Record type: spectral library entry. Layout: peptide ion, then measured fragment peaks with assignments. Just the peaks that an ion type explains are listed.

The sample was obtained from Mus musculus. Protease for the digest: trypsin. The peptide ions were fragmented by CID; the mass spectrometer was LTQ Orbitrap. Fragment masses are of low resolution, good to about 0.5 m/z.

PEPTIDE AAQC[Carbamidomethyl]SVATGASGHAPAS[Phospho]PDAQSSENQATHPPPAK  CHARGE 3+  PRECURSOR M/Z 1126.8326
509.30	11	y(5)
510.27	2	y(5) 13C
782.04	15	y(15)^2
818.60	2	y(8)
887.94	9	y(17)^2
971.62	4	y(18)^2
1004.50	2	b(11)
1006.74	10	y(20)-H3PO4^2 or y(19)^2
1055.82	12	y(20)^2
1060.41	3	y(10)
1082.44	9	y(21)-NH3^2 or y(21)-H2O^2
1090.89	5	y(21)^2
1094.31	100	p-H3PO4^3
1094.98	58	b(23)^2
1139.15	4	y(23)-H3PO4^2
1231.50	4	y(24)^2
1246.53	3	y(26)-H3PO4^2
1296.01	8	y(26)^2
1332.82	12	y(28)-H3PO4^2
1346.46	9	y(27)^2
1381.77	6	y(28)^2
1386.89	10	b(29)-H3PO4^2
1435.81	18	b(29)^2
Confidence: 0.99

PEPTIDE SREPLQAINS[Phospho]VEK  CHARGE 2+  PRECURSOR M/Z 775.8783
727.06	100	p-H3PO4^2
751.40	4	y(6)-H2O
840.42	3	y(7)
Confidence: 0.95

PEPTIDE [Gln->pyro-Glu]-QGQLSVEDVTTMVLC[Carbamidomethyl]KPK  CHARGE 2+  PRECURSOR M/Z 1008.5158
297.06	26	b(3)
382.02	29	a(4)
479.08	56	b(5)-H2O
578.23	37	b(6)-H2O
645.47	61	y(5)
708.32	13	b(7)-NH3
744.55	51	y(6)
803.97	72	y(14)^2
875.23	17	y(7)
939.29	56	b(9)
1022.31	17	b(10)-H2O
1077.51	100	y(9)
1078.33	66	y(9) 13C
1159.64	27	y(10)-NH3
1176.57	49	y(10)
1177.54	16	y(10) 13C
1291.41	58	y(11)
1292.28	35	y(11) 13C
1420.53	67	y(12)
1519.77	34	y(13)
1520.82	35	y(13) 13C
1606.89	28	y(14)
Confidence: 0.90

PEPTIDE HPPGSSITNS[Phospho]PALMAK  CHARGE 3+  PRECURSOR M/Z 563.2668
218.17	14	y(2)
349.18	26	y(3)
389.21	9	b(4) or b(8)^2
456.23	16	y(8)^2
462.37	4	y(4)
480.74	18	b(10)-H3PO4^2
506.69	49	y(9)^2
529.86	14	b(10)^2
530.81	100	p-H3PO4^3
613.77	17	b(12)^2
621.48	14	b(13)-H3PO4^2
630.20	20	y(6) or y(13)-H3PO4^2
661.51	28	b(13)-H2O^2
670.12	31	b(13)^2
676.32	27	b(7)
677.23	7	b(7) 13C
686.87	15	b(14)-H3PO4^2
699.40	3	y(7)-H3PO4
722.53	8	b(15)-H3PO4^2
735.92	49	b(14)^2
771.33	37	b(15)^2
777.30	7	b(8)
797.22	9	y(7)
911.40	13	y(8)
960.48	7	b(10)-H3PO4
1012.29	9	y(9)
Confidence: 0.99